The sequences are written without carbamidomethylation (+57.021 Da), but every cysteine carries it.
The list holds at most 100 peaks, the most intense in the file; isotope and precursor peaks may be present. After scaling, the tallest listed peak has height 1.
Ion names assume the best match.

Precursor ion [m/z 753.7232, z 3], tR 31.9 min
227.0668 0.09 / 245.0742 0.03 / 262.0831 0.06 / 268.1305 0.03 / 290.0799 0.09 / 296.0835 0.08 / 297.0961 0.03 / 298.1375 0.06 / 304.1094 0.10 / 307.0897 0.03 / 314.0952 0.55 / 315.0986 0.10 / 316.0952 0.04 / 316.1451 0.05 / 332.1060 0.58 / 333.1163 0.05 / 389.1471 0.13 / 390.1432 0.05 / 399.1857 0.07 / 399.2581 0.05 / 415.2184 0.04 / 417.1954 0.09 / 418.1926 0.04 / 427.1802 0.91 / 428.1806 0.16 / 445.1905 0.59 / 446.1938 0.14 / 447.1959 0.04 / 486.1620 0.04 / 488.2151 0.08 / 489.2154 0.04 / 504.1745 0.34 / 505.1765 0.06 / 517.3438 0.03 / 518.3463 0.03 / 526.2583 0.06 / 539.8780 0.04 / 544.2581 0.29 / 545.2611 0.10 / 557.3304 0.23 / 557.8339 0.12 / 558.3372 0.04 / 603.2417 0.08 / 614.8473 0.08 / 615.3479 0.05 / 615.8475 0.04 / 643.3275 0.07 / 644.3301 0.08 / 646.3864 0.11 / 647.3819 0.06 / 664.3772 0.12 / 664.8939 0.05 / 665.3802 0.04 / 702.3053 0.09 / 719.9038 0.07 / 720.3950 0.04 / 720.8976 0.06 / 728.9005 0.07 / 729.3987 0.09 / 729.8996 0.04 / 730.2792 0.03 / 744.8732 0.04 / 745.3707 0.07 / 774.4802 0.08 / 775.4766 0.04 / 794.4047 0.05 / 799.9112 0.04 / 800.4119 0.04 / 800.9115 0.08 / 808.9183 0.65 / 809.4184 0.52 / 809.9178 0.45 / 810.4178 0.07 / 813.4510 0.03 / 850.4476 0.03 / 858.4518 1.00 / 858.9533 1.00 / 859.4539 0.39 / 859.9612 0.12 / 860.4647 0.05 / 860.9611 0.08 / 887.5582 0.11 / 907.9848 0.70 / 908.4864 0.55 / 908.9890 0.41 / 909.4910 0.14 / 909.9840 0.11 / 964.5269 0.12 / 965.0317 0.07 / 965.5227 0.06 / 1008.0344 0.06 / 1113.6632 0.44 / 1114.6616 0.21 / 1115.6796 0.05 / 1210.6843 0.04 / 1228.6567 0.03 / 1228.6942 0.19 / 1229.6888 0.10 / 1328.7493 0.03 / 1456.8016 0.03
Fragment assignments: 227.07 (b2-H2O), 245.07 (b2), 262.08 (internal CE-CO), 290.08 (internal CE), 304.11 (a3), 314.10 (b3-H2O), 315.10 (b3-H2O 13C), 332.11 (b3), 389.15 (internal VCE), 399.26 (internal SLVV), 415.22 (internal DSLV), 417.20 (a4), 427.18 (b4-H2O), 428.18 (b4-H2O 13C), 445.19 (b4), 446.19 (b4 13C), 447.20 (b4 13C2), 488.22 (internal VVCE), 489.22 (internal VVCE 13C), 504.17 (internal CEVD), 505.18 (internal CEVD 13C), 517.34 (y4), 544.26 (b5), 545.26 (b5 13C), 557.33 (y9++), 557.83 (y9++ 13C), 558.34 (y9++ 13C2), 614.85 (y10++), 615.35 (y10++ 13C), 615.85 (y10++ 13C2), 643.33 (b6), 646.39 (y5), 664.38 (y11++), 719.90 (y12-H2O++), 720.40 (y12-NH3++), 720.90 (y12-NH3++ 13C), 728.90 (y12++), 729.40 (y12++ 13C), 729.90 (y12++ 13C2), 774.48 (y6), 775.48 (y6 13C), 799.91 (y13-H2O++), 800.41 (y13-H2O++ 13C), 808.92 (y13++), 809.42 (y13++ 13C), 809.92 (y13++ 13C2), 810.42 (y13++ 13C3), 858.45 (y14++), 858.95 (y14++ 13C), 859.45 (y14++ 13C2), 859.96 (y14++ 13C3), 887.56 (y7), 907.98 (y15++), 908.49 (y15++ 13C), 908.99 (y15++ 13C2), 909.49 (y15++ 13C3), 964.53 (y16++), 965.03 (y16++ 13C), 1008.03 (y17++), 1113.66 (y9), 1114.66 (y9 13C), 1210.68 (y10-H2O), 1228.69 (y10), 1229.69 (y10 13C), 1456.80 (y12)
Candidate sequences:
- [+42.0106]-SDSLVVCEVDPELKETLRK, 99%
Monoisotopic mass: 2258.1464 Da
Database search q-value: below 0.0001
Protein match: Glia maturation factor gamma (Gmfg, Q9ERL7)
Residues: 2-20
Protein's organism: Mus musculus
Precursor neutral mass: 2258.148 Da

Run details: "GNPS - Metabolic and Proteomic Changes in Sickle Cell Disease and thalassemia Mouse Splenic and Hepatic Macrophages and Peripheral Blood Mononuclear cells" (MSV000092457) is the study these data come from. Organism(s): Mus musculus. Recorded for this sample: material: spleen macrophages; health: beta-thalassemia; genotype: Hbbth3/+ (heterozygous beta1/beta2 globin deletion). Peptides were produced with trypsin as the protease. The measurements were made on timsTOF Pro 2.